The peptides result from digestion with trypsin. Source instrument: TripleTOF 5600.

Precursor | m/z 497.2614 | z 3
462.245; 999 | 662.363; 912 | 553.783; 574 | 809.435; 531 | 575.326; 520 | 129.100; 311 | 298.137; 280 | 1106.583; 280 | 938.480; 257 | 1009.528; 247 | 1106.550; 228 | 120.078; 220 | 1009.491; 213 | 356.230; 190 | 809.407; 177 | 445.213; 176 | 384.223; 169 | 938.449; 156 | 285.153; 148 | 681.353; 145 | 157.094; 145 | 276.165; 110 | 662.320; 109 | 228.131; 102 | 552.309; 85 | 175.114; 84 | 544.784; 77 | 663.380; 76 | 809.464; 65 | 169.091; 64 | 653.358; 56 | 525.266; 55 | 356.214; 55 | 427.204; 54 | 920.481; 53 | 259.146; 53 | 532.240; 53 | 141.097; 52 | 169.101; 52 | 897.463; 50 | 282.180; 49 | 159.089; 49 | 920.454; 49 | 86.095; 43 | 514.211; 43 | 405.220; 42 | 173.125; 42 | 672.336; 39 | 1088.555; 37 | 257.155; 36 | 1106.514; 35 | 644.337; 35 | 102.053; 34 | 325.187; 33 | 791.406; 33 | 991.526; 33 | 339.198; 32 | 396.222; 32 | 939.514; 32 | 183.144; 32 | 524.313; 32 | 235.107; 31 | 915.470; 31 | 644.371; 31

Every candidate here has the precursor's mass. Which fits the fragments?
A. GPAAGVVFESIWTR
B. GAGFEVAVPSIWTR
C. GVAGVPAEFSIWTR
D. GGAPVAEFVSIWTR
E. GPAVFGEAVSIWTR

Candidate C. The counts of b and y ions that match are 8 for A, 6 for B, 17 for C, 5 for D and 6 for E.

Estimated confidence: secure
Peak identities: {"86.095": "imm(L/I)", "120.078": "imm(F)", "129.100": "a2", "157.094": "b2", "159.089": "imm(W)", "228.131": "b3", "235.107": "internal FS", "276.165": "y2", "285.153": "b4", "298.137": "internal PAE", "325.187": "internal AGVP", "356.230": "a5", "384.223": "b5", "405.220": "y6++", "445.213": "y3-NH3", "462.245": "y3", "524.313": "a7", "532.240": "internal PAEFS", "544.784": "y9-H2O++", "552.309": "b7", "553.783": "y9++", "575.326": "y4", "653.358": "a8", "662.363": "y5", "681.353": "b8", "791.406": "y6-H2O", "809.435": "y6", "897.463": "b10-H2O", "915.470": "b10", "920.454": "y7-H2O", "938.480": "y7", "1009.528": "y8", "1088.555": "y9-H2O", "1106.550": "y9"}